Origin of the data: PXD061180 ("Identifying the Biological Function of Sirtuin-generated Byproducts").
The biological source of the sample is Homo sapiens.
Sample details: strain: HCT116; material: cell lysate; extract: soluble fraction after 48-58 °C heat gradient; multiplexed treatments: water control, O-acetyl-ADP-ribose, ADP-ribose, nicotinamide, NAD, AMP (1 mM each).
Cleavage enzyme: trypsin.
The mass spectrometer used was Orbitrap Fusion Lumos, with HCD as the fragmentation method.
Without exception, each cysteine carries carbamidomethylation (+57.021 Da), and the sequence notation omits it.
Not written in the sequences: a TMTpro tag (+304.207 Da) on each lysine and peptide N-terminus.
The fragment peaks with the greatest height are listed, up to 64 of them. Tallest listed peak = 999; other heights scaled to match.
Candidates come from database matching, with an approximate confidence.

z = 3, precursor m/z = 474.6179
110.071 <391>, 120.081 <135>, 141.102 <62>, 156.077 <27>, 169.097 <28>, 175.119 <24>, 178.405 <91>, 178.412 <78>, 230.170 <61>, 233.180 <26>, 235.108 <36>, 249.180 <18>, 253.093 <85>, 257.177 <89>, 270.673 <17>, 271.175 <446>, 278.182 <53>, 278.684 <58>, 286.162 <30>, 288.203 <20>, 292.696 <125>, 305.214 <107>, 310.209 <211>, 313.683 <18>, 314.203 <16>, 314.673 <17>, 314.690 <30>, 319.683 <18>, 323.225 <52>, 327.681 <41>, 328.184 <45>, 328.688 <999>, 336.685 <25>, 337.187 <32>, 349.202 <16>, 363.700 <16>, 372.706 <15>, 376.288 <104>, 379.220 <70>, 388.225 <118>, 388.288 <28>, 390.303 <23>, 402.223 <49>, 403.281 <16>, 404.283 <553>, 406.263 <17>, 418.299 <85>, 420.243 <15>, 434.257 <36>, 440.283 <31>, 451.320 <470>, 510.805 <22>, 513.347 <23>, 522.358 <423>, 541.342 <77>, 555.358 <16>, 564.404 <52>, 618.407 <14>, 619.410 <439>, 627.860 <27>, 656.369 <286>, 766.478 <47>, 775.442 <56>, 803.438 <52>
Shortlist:
#1 VHDFPAK, 99%
PTMs: only the fixed ones; Monoisotopic mass: 1420.8324 Da; Mass error: -0.4 ppm; Explained intensity: 75%; Bond coverage: 6 of 6; Protein's organism: Bos taurus; Termini: one end was not made by the enzyme; Stretches of unproven order: none
Peak labels: 110.071 (immonium H) | 120.081 (immonium F) | 141.102 (internal PA-CO) | 169.097 (internal PA) | 253.093 (internal HD) | 271.175 (b2^2) | 305.214 (whole tag) | 310.209 (y3^2) | 319.683 (b3-H2O^2) | 328.688 (b3^2) | 376.288 (a1) | 402.223 (b4^2) | 404.283 (b1) | 451.320 (y1) | 513.347 (a2) | 522.358 (y2) | 541.342 (b2) | 619.410 (y3) | 656.369 (b3) | 766.478 (y4) | 775.442 (a4) | 803.438 (b4)